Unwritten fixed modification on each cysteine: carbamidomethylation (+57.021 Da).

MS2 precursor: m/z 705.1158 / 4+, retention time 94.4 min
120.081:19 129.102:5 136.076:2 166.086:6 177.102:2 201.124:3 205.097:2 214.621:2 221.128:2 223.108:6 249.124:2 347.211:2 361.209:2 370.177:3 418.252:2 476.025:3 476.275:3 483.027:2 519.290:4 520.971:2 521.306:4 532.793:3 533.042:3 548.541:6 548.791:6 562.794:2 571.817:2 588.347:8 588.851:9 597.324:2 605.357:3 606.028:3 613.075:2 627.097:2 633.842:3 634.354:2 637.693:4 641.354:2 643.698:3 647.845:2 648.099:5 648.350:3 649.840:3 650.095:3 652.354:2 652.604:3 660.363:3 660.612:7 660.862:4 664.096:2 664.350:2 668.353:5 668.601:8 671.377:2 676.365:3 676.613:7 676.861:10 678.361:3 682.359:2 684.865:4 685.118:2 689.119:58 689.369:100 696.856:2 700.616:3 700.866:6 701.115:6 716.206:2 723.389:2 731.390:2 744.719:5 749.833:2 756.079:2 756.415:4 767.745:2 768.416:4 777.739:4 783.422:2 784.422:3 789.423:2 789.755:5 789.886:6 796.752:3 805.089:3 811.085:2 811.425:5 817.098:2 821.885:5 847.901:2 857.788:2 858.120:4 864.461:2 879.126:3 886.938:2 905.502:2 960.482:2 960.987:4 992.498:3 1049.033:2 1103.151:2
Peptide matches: {"DRRPPVILLDSAARPRDM(+15.99)DGVTFGF": "strong"}
PTMs: oxidation on M18; Formula: C123H197N37O37S; Theoretical neutral mass: 2816.4392 Da; Error: -1.8 ppm; Intensity explained: 55%; Backbone bonds with an ion: 10 of 24; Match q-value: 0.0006; Measured neutral mass: 2816.434 Da
Matched peaks:
imm F 120.08
y1 166.09
y2-H2O 205.10
b3++ 214.62
y2 223.11
b6++ 361.21
y3 370.18
b14+++ 520.97
b14+++ iso1 521.31
b10++ 588.35
b10++ iso1 588.85
b16+++ 605.36
b17+++ 643.70
y24++++ 676.37
y24++++ iso1 676.61
y24++++ iso2 676.86
prec-CH4SO++++ 689.12
prec-CH4SO++++ iso1 689.37
prec-H2O++++ 700.62
prec-NH3++++ 700.87
prec-NH3++++ iso1 701.12
y15-CH4SO++ 789.89
y15++ 821.89
y19++ 1049.03

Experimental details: This one is from Trichoplusia ni. Protein digestion was performed with Asp-N. How were the spectra acquired? On Orbitrap Exploris 480, using HCD.